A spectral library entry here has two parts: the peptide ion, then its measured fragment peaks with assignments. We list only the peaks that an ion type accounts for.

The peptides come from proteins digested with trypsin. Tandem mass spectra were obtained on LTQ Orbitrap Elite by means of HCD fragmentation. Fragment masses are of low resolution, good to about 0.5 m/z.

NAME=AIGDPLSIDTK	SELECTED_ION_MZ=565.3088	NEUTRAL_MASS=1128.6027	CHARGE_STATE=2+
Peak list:
(157.14,100%) = a2
(185.04,39%) = b2
(242.14,5%) = b3
(248.15,10%) = y2
(357.24,12%) = b4
(358.17,2%) = b4+i
(363.22,7%) = y3
(364.19,2%) = y3+i
(387.37,16%) = y7²⁺
(476.24,4%) = y4
(477.28,1%) = y4+i
(529.88,3%) = y10²⁺
(556.41,2%) = p-H2O²⁺
(563.27,11%) = y5
(676.41,4%) = y6
(677.51,2%) = y6+i
(755.42,2%) = y7-H2O
(773.46,66%) = y7
(774.45,21%) = y7+i
(888.50,7%) = y8
(889.59,2%) = y8+i
(927.53,2%) = y9-H2O
(945.53,75%) = y9
(946.47,33%) = y9+i
//
Match confidence: 99%

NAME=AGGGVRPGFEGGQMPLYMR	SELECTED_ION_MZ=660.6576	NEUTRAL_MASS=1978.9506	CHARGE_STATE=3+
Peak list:
(175.11,7%) = y1
(186.09,6%) = b3
(243.12,11%) = b4
(306.25,5%) = y2
(340.33,24%) = y5²⁺
(342.24,4%) = b5
(400.40,5%) = b9²⁺
(464.86,6%) = b10²⁺
(469.28,14%) = y3
(493.37,6%) = b11²⁺
(498.35,17%) = b6
(499.35,5%) = b6+i
(521.96,13%) = b12²⁺
(582.40,7%) = y4
(586.01,25%) = b13²⁺
(651.44,14%) = b14²⁺
(652.41,34%) = b8
(679.42,100%) = y5
(680.40,35%) = y5+i
(799.45,9%) = b9
(810.48,24%) = y6
(811.50,11%) = y6+i
(926.82,22%) = y17²⁺
(928.49,18%) = b10
(929.44,5%) = b10+i
(955.26,16%) = y18²⁺
(985.53,7%) = b11
(1042.50,13%) = b12
(1052.57,10%) = y9
(1170.68,15%) = b13
(1171.57,10%) = b13+i
(1301.66,11%) = b14
(1302.63,7%) = b14+i
//
Match confidence: 99%

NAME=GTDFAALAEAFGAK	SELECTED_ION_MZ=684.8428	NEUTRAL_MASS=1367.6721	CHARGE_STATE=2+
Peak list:
(120.19,12%) = imm. F
(129.13,7%) = y1-H2O
(131.11,8%) = a2
(141.11,26%) = b2-H2O
(147.10,11%) = y1
(159.07,10%) = b2
(201.18,4%) = y2-NH3
(218.20,7%) = y2
(256.11,56%) = b3-H2O
(274.14,31%) = b3
(275.19,34%) = y3
(393.22,20%) = a4
(403.26,7%) = b4-H2O
(421.16,6%) = b4
(422.30,38%) = y4
(423.30,5%) = y4+i
(464.22,8%) = a5
(474.29,15%) = b5-H2O
(476.23,5%) = y5-NH3
(492.25,12%) = b5
(493.31,38%) = y5
(494.27,7%) = y5+i
(535.24,4%) = a6
(545.25,13%) = b6-H2O
(563.26,11%) = b6
(604.30,5%) = y6-H2O
(622.43,31%) = y6
(623.39,6%) = y6+i
(658.34,5%) = b7-H2O
(675.35,4%) = y7-H2O
(693.37,85%) = y7
(694.33,23%) = y7+i
(806.48,74%) = y8
(807.46,24%) = y8+i
(877.54,100%) = y9
(878.52,36%) = y9+i
(948.57,71%) = y10
(949.55,28%) = y10+i
(1095.63,17%) = y11
(1096.60,7%) = y11+i
(1210.66,11%) = y12
(1211.64,6%) = y12+i
//
Match confidence: 99%

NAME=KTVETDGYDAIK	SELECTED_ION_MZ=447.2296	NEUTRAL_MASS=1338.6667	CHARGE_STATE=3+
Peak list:
(129.11,56%) = y1-H2O
(136.11,100%) = imm. Y
(147.04,66%) = y1
(213.14,20%) = b2-NH3
(230.10,18%) = b2 or b4²⁺
(260.22,34%) = y2
(305.38,17%) = y5²⁺
(311.20,18%) = b3-H2O
(329.21,38%) = b3
(331.24,52%) = y3
(391.28,21%) = y7²⁺
(440.27,28%) = b4-H2O
(458.27,56%) = b4
(459.17,14%) = b4+i
(559.32,13%) = b5
(609.38,75%) = y5
(610.33,25%) = y5+i
(666.37,95%) = y6
(667.35,28%) = y6+i
(713.40,13%) = b7-H2O
(731.34,12%) = b7
(763.39,12%) = y7-H2O
(781.37,87%) = y7
(782.35,30%) = y7+i
(882.45,10%) = y8
//
Match confidence: 99%

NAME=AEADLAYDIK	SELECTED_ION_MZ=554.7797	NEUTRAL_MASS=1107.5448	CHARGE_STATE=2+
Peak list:
(129.14,4%) = y1-H2O
(147.08,9%) = y1
(173.10,89%) = a2
(183.10,2%) = b2-H2O
(201.05,95%) = b2
(260.22,27%) = y2
(272.10,10%) = b3
(361.69,2%) = y6²⁺
(375.22,14%) = y3
(387.15,13%) = b4
(388.12,1%) = b4+i
(472.21,4%) = a5
(482.23,4%) = b5-H2O
(500.32,4%) = b5
(538.27,22%) = y4
(539.24,7%) = y4+i
(609.39,38%) = y5
(610.25,11%) = y5+i
(722.45,29%) = y6
(723.43,10%) = y6+i
(837.51,40%) = y7
(838.42,12%) = y7+i
(890.53,3%) = y8-H2O
(891.56,1%) = y8-H2O+i
(908.54,100%) = y8
(909.51,46%) = y8+i
(1019.52,4%) = y9-H2O
(1020.59,2%) = y9-H2O+i
(1037.51,4%) = y9
(1038.62,1%) = y9+i
//
Match confidence: 99%

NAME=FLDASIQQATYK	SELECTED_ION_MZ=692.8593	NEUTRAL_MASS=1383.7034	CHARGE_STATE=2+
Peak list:
(136.00,4%) = imm. Y
(147.12,10%) = y1
(233.13,100%) = a2
(261.19,37%) = b2
(310.23,8%) = y2
(358.16,4%) = b3-H2O
(376.23,34%) = b3
(377.23,8%) = b3+i
(411.23,16%) = y3
(429.28,4%) = b4-H2O
(447.26,5%) = b4
(464.24,5%) = y4-H2O
(482.32,19%) = y4
(483.21,4%) = y4+i
(516.25,5%) = b5-H2O
(534.26,4%) = b5
(592.37,5%) = y5-H2O
(593.36,7%) = y5-NH3
(594.24,3%) = y5-NH3+i
(610.37,19%) = y5
(611.40,6%) = y5+i
(629.39,4%) = b6-H2O
(720.44,6%) = y6-H2O
(721.30,11%) = y6-NH3
(738.41,26%) = y6
(739.41,9%) = y6+i
(851.48,21%) = y7
(852.39,7%) = y7+i
(920.60,3%) = y8-H2O
(938.51,33%) = y8
(939.51,17%) = y8+i
(1009.54,27%) = y9
(1010.53,9%) = y9+i
(1106.63,6%) = y10-H2O
(1124.61,81%) = y10
(1125.59,36%) = y10+i
(1237.66,8%) = y11
(1238.67,5%) = b11
//
Match confidence: 99%